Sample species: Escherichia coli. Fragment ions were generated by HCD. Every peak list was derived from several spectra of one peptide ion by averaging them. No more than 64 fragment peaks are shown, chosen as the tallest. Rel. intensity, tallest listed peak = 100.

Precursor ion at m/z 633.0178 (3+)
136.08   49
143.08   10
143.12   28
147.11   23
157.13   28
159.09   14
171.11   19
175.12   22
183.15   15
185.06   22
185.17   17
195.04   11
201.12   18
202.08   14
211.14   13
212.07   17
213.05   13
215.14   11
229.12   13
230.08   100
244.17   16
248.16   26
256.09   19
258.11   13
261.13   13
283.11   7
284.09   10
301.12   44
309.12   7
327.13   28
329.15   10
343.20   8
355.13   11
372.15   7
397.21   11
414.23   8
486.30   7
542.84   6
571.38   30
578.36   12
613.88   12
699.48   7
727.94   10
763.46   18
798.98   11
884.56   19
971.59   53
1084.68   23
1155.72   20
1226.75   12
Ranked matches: {"DNAAADLAAISGQKPLITK": "99%"}
PTMs: none
Molecular formula: C82H141N23O28
Theoretical neutral mass: 1896.0316 Da
Share of listed intensity explained: 65%
Bonds covered: 13 of 18
Organism: Escherichia coli
Order not fixed by the main ion series: D1-N2, D6-L7, G12-Q13, P15-I17
Annotation: y1 147.11, y2 248.16, y5 571.38, y6 699.48, y8 884.56, y9 971.59, y9^2 486.30, y10 1084.68, y10^2 542.84, y11 1155.72, y11^2 578.36, y12 1226.75, y12^2 613.88, y14^2 727.94, y16^2 798.98, b2 230.08, b3 301.12, b4 372.15, b2-18 212.07, b2-17 213.05, b3-18 283.11, b3-17 284.09, b4-17 355.13, a2 202.08, internal AA 143.08, internal PL-28 183.15, internal IS 201.12, internal PL 211.14, internal IT 215.14, internal DL 229.12, internal AAD 258.11, internal AAAD 329.15, internal AAIS 343.20